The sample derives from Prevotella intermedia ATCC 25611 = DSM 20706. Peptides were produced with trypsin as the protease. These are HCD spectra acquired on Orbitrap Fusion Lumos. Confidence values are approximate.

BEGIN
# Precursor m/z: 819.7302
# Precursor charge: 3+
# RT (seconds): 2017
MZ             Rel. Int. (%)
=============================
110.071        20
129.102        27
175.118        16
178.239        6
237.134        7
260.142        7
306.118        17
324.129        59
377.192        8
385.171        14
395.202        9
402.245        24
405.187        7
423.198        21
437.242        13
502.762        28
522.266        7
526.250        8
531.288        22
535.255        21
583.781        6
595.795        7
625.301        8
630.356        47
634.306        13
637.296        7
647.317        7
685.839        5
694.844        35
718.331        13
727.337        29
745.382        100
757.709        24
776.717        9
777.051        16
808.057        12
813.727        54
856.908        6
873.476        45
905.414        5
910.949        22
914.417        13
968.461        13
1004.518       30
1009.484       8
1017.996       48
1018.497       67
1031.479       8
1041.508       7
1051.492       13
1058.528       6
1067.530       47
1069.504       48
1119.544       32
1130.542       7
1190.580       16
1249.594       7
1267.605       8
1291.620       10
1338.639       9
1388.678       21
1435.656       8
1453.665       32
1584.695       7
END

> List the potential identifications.
- EGHVVDRFEPTADMKDVEAGVR [confident]

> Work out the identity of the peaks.
110.071  imm. H
175.118  y1
237.134  int. HV
260.142  int. MK
306.118  b3-H2O
324.129  b3
385.171  int. PTAD
395.202  a4
402.245  y4
405.187  b4-H2O
423.198  b4
437.242  y8++
502.762  y9++
522.266  b5
526.250  b9-H2O++
531.288  y5
535.255  b9++
583.781  b10++
595.795  y11++
625.301  b11-H2O++
630.356  y6
634.306  b11++
637.296  b6
685.839  y13-H2O++
694.844  y13++
718.331  b13-H2O++
727.337  b13++
745.382  y7
757.709  y20+++
776.717  y21+++
777.051  y21+++ M+1
813.727  precursor-H2O+++
856.908  b15++
873.476  y8
905.414  b16-H2O++
910.949  y16++
914.417  b16++
968.461  y17++
1004.518  y9
1009.484  y18-NH3++
1017.996  y18++
1018.497  y18++ M+1
1041.508  a9
1051.492  b9-H2O
1058.528  y19-H2O++
1067.530  y19++
1069.504  b9
1119.544  y10
1190.580  y11
1249.594  b11-H2O
1267.605  b11
1291.620  y12
1338.639  b12
1388.678  y13
1435.656  b13-H2O
1453.665  b13
1584.695  b14